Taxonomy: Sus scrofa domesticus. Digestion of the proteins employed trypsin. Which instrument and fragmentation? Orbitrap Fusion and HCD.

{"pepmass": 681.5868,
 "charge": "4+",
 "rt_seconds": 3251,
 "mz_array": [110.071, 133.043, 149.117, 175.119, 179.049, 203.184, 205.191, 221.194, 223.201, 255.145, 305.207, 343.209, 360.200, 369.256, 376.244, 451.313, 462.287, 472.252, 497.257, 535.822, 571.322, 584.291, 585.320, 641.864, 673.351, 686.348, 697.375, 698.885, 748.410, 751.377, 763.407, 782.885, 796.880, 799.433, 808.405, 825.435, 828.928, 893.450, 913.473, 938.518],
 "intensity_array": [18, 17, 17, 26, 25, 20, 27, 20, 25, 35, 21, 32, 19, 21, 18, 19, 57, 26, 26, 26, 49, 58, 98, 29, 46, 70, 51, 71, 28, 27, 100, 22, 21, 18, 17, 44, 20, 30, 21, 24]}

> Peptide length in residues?
Length: 18 residues.

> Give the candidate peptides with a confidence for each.
(+304.21)-AK(+304.21)DFC(+57.02)DSC(+57.02)AFNIDVEAPR, probability 99%

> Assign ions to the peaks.
133.043 (C(cam) immonium), 175.119 (y1), 255.145 (y2-NH3), 343.209 (y3), 376.244 (b1), 462.287 (b3 2+), 472.252 (y4), 535.822 (b4 2+), 571.322 (y5), 673.351 (b6 2+), 686.348 (y6), 796.880 (b8 2+), 799.433 (y7), 913.473 (y8)

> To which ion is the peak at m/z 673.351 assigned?
The ion observed at m/z 673.351 is b6 2+. It represents the first 6 residues (AKDFCD), charge 2+.